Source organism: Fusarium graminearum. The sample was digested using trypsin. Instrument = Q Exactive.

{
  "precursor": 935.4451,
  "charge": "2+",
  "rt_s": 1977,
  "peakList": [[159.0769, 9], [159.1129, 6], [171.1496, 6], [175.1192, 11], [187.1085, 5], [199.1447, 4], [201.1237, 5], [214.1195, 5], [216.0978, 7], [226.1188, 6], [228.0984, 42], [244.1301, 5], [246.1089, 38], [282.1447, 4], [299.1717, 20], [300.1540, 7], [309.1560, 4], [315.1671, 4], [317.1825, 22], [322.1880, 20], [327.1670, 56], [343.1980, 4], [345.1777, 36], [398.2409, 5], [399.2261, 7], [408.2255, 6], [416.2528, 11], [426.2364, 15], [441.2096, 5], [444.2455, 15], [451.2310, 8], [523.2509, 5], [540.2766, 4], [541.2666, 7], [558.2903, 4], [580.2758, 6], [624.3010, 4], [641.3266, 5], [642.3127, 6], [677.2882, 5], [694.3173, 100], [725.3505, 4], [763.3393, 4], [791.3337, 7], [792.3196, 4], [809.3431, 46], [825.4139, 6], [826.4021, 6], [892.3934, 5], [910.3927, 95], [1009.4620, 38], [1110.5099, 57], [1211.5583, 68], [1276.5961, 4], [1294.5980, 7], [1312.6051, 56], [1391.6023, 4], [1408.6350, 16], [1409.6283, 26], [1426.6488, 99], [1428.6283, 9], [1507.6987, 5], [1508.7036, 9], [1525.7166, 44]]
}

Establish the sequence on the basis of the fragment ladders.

The precursor at m/z 935.4451, charge 2+, has a neutral mass of 1868.876 Da.

y series (read from the C-terminus; start 19.018, water plus a proton):
y1 175.1192: +156.1014 = R
y2 322.1880: +147.0688 = F
y3 451.2310: +129.0430 = E
y4 580.2758: +129.0448 = E
y5 694.3173: +114.0415 = N
y6 809.3431: +115.0258 = D
y7 910.3927: +101.0496 = T
y8 1009.4620: +99.0693 = V
y9 1110.5099: +101.0479 = T
y10 1211.5583: +101.0484 = T
y11 1312.6051: +101.0468 = T
y12 1426.6488: +114.0437 = N
y13 1525.7166: +99.0678 = V
MH+ minus the last y ion: 344.17 = unidentified residues

b series read N-terminus first; origin at a proton (1.007):
b2 159.0769: +158.0696 = maybe A + S, or G + T; order not shown
b3 246.1089: +87.0320 = S
b4 345.1777: +99.0688 = V
b5 444.2455: +99.0678 = V
b6 558.2903: +114.0448 = N

Result: <gap 158.0696>SVVNTTTVTDNEEFR, incomplete where a mass is shown.

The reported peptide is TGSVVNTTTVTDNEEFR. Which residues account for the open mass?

TG weighs 158.069, for the gap of 158.0696.
Calculated mass 1868.875 Da; observed 1868.876 Da.

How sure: 0.99
Marked peaks: 175.12 -> y1; 322.19 -> y2; 451.23 -> y3; 580.28 -> y4; 694.32 -> y5; 809.34 -> y6; 910.39 -> y7; 1009.46 -> y8; 1110.51 -> y9; 1211.56 -> y10; 1312.61 -> y11; 1426.65 -> y12; 1525.72 -> y13; 159.08 -> b2; 246.11 -> b3; 345.18 -> b4; 444.25 -> b5; 558.29 -> b6; 677.29 -> y5-NH3; 791.33 -> y6-H2O; 792.32 -> y6-NH3; 1294.60 -> y11-H2O; 1408.64 -> y12-H2O; 1409.63 -> y12-NH3; 1507.70 -> y13-H2O; 1508.70 -> y13-NH3; 228.10 -> b3-H2O; 327.17 -> b4-H2O; 426.24 -> b5-H2O; 540.28 -> b6-H2O; 541.27 -> b6-NH3; 641.33 -> b7-H2O; 642.31 -> b7-NH3; 317.18 -> a4; 416.25 -> a5; 159.11 -> internal-SV-CO; 171.15 -> internal-VV-CO; 187.11 -> internal-SV; 199.14 -> internal-VV; 201.12 -> internal-TV; 214.12 -> internal-VN; 216.10 -> internal-NT; 226.12 -> internal-GSV-H2O; 244.13 -> internal-GSV; 315.17 -> internal-VNT; 343.20 -> internal-GSVV